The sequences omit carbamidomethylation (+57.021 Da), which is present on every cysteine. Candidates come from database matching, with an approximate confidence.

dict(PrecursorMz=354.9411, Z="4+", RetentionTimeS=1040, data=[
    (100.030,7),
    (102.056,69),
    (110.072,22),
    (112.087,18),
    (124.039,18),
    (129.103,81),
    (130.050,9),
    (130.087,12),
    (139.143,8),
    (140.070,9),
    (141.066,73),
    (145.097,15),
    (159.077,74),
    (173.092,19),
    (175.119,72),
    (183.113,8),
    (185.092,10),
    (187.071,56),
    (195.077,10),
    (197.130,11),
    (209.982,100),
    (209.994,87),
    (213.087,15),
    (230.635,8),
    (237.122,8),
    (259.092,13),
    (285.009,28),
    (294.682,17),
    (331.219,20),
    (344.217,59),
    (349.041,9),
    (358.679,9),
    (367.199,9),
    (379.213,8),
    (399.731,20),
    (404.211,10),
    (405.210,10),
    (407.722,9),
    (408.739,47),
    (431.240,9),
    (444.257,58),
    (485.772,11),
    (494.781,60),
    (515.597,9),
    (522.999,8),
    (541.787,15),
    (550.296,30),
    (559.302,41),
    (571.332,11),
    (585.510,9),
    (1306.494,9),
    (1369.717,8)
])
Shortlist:
  IGEETAEVKERR | 0.99
Chemical formula: C58H101N19O22
Precursor mass error: -1.1 ppm
Cleavages seen: 9 of 11
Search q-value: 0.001
Observed mass: 1415.735 Da
Marked peaks:
- immonium E, 102.06
- immonium R-NH3, 112.09
- y1, 175.12
- y3^2, 230.64
- y4^2, 294.68
- y2, 331.22
- y5^2, 344.22
- y6-H2O^2, 399.73
- y6^2, 408.74
- y7^2, 444.26
- y8-H2O^2, 485.77
- y8^2, 494.78
- y9-H2O^2, 550.30
- y9^2, 559.30
- y4-NH3, 571.33

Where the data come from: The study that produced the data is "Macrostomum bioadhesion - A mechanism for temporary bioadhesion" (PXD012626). Sample origin: Macrostomum lignano. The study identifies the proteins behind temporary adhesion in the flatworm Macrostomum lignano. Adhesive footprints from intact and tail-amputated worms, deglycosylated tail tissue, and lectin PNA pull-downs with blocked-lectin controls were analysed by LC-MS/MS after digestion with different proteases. The sample: strain: DV1. Digest: trypsin. Setup: Q Exactive, HCD.